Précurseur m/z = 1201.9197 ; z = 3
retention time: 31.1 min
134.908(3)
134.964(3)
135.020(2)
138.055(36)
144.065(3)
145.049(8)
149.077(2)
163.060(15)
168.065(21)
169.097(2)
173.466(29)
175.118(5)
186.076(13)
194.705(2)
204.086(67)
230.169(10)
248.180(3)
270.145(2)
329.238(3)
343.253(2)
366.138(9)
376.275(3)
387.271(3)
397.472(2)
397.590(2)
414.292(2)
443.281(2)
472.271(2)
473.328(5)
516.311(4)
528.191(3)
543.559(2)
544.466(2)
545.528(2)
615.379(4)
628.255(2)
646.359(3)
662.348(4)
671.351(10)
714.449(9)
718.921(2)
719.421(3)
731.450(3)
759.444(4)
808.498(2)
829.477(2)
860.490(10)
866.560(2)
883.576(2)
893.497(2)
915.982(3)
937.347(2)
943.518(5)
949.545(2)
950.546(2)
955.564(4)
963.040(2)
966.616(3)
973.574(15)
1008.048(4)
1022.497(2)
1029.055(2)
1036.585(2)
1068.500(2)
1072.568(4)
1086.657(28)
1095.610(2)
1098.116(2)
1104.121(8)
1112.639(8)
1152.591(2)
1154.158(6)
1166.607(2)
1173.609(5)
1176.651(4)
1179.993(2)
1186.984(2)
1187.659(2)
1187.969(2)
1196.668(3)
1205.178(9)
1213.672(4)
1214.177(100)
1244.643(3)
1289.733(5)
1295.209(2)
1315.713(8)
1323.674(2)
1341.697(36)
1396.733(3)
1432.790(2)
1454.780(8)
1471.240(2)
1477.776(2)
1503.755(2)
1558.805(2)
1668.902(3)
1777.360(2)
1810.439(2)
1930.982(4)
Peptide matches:
1) (tmt)-VN(HexNAc2Hex6)ITILPATENDVVEIVR selected as M+1 (probable)
Modifications: a TMT 6/10/11-plex tag on the N-terminus and an N-glycan of composition HexNAc2Hex6 on N2 | Bond coverage: 15 of 17 | Species: Chaetomium thermophilum | Measured neutral mass: 3602.737 Da (M+1 peak) | Residues the ladder does not order: T4-I5, I16-V17
Assignments: HexNAc fragment = 138.055; HexNAc fragment = 144.065; HexNAc-2H2O = 168.065; int. PA = 169.097; y1 = 175.118; HexNAc-H2O = 186.076; HexNAc = 204.086; cleaved tag = 230.169; int. PAT = 270.145; b1 = 329.238; HexHexNAc = 366.138; y3 = 387.271; b2 = 443.281; y4 = 516.311; Hex2HexNAc = 528.191; y5 = 615.379; int. PATEND = 628.255; y12-H2O++ = 662.348; y12++ = 671.351; y6 = 714.449; y7 = 829.477; b6-NH3 = 866.560; b6 = 883.576; y8 = 943.518; y9 = 1072.568; Y0++ = 1112.639; y10 = 1173.609; Y1++ = 1214.177; y11 = 1244.643; Y2++ = 1315.713; y12-H2O = 1323.674; y12 = 1341.697; Y3++ = 1396.733; y13 = 1454.780; Y4++ = 1477.776; Y5++ = 1558.805; y15 = 1668.902

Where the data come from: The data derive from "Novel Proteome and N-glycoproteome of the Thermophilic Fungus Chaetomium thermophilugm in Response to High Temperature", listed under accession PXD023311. Origin (species): Thermochaetoides thermophila. Experimental condition: strain: CGMCC 3.17990; material: mycelium; medium: CCM medium; time: 3 days growth; temperature: 30, 50 and 55 °C mixed in one TMT set; fraction: 18. Protein digestion was performed with trypsin. The instrument in this experiment was Q Exactive Plus; ions were fragmented by HCD.